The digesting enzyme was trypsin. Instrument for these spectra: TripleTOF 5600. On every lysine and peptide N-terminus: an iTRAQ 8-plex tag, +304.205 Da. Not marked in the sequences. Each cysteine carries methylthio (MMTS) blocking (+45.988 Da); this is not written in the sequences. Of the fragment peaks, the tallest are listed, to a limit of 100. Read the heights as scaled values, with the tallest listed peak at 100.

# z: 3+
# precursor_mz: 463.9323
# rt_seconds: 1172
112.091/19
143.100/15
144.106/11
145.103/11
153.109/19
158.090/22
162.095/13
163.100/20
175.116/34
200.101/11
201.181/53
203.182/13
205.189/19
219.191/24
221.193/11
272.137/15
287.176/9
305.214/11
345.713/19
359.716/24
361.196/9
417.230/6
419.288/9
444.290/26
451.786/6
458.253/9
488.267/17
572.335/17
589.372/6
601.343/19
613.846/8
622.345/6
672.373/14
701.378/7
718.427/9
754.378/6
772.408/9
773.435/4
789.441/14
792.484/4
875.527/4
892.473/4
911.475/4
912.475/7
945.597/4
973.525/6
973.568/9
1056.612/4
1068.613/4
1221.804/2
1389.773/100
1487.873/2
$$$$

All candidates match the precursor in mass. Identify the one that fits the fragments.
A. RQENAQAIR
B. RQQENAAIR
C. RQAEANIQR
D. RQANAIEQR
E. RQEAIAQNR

E
The matched b and y ions number 5 for A, 2 for B, 4 for C, 2 for D and 9 for E.

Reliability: 0.99
Peaks accounted for: 175.116 is y1 +R, 488.267 is y4 +AQN, 601.343 is y5 +I, 672.373 is y6 +A, 589.372 is b2 +RQ, 718.427 is b3 +E, 359.716 is b3++, 789.441 is b4 +A, 973.568 is b6 +IA, 158.090 is y1-NH3, 272.137 is y2-NH3, 911.475 is y8-H2O, 572.335 is b2-NH3, 701.378 is b3-NH3, 458.253 is p-NH3+++, 305.214 is tag ion